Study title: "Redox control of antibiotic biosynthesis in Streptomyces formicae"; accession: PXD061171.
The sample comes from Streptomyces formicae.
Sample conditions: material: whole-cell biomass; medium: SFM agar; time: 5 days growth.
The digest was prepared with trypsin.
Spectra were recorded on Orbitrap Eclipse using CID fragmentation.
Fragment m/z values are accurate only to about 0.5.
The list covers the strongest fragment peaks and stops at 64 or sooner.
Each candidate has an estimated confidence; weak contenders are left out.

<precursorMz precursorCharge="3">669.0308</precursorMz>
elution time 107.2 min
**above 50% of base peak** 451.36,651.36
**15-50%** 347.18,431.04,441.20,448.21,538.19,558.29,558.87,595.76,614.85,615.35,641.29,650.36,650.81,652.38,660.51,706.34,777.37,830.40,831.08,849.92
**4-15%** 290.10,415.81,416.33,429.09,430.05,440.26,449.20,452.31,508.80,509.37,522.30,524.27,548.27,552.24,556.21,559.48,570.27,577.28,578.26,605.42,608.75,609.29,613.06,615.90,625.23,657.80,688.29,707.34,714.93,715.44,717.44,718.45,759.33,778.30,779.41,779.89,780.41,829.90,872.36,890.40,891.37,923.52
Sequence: [+304.2071]-GIELLADVLAEETGDR, 99%
Chemical formula: C80[13C]7H146N20[15N]2O31
Source protein: Transcriptional regulator, TetR family (KY5_3891c, A0A291QB22)
Observed mass: 2004.071 Da
Matched peaks:
ion	m/z
y2	290.10
y3	347.18
y4	448.21
y4 isotope	449.20
b6^2+	451.36
b8^2+	558.29
y5	577.28
b9^2+	615.35
b10^2+	650.36
y6-H2O	688.29
y6	706.34
y6 isotope	707.34
b11^2+	714.93
b4	717.44
y7-H2O	759.33
y7	777.37
y7 isotope	778.30
b13^2+	829.90
y8	890.40
y8 isotope	891.37